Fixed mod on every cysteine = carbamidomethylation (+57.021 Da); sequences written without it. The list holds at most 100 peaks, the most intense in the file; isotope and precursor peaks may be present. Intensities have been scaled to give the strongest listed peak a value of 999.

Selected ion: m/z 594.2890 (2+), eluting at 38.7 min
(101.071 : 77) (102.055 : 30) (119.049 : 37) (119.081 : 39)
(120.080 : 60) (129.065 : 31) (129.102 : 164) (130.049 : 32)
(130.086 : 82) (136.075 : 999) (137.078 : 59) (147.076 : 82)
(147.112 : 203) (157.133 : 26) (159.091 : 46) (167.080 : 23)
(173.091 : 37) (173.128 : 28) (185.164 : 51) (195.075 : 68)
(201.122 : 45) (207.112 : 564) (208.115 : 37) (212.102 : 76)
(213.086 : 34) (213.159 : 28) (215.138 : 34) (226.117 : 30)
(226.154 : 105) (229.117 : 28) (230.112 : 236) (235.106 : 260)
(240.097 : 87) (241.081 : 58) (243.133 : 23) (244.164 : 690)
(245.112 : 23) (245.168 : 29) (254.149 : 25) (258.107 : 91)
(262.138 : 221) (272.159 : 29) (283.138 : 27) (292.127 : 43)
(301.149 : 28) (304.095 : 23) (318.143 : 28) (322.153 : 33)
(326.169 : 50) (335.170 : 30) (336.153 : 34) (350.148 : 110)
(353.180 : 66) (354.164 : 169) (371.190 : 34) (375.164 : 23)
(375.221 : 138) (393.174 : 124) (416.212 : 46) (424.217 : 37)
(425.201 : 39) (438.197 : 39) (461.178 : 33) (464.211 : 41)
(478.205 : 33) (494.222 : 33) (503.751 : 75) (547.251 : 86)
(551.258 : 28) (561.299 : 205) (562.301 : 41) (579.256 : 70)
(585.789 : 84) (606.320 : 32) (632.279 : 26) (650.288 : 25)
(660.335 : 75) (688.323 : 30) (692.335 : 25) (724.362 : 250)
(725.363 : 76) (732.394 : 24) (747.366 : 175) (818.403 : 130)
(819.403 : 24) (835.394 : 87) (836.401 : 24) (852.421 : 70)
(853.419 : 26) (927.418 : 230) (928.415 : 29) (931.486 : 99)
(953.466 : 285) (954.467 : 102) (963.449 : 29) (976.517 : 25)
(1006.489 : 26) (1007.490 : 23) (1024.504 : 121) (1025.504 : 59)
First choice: YATQYWIDK, 0.99
Protein: Chitinase-3-like protein 1 (LOC116288313, A0A6P8H3L0) | Order not shown by the fragments: none
Matched peaks:
ion	m/z
y1	147.112
y2	262.138
y3	375.221
y4	561.299
y5	724.362
y6	852.421
y7	953.466
y8	1024.504
b2	235.106
b3	336.153
b4	464.211
y1-H2O	129.102
y1-NH3	130.086
y2-NH3	245.112
y6-NH3	835.394
y8-H2O	1006.489
y8-H2O++	503.751
b3-H2O	318.143
a2	207.112
int AT	173.091
int ID-CO	201.122
int TQ-H2O	212.102
int ID	229.117
int TQ	230.112
int ATQ-H2O	283.138
int QY	292.127
int ATQ	301.149
int YW-CO	322.153
int YW	350.148
int TQY-H2O	375.164
int TQY	393.174
int QYW	478.205
int TQYW	579.256
Imm-Q	101.071
Imm-Y	136.075
Imm-W	159.091
Imm-Y iso1	137.078
a2 iso1	208.115
y4 iso1	562.301
y5 iso1	725.363
y6-NH3 iso1	836.401
y6 iso1	853.419
y7 iso1	954.467
y8-H2O iso1	1007.490
y8 iso1	1025.504

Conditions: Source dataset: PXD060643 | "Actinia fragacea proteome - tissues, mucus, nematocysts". The sample analysed here came from Actinia fragacea. Sample conditions: extract: SDT buffer protein extract, trypsin digest. The digest was prepared with trypsin. Setup: Q Exactive HF, HCD.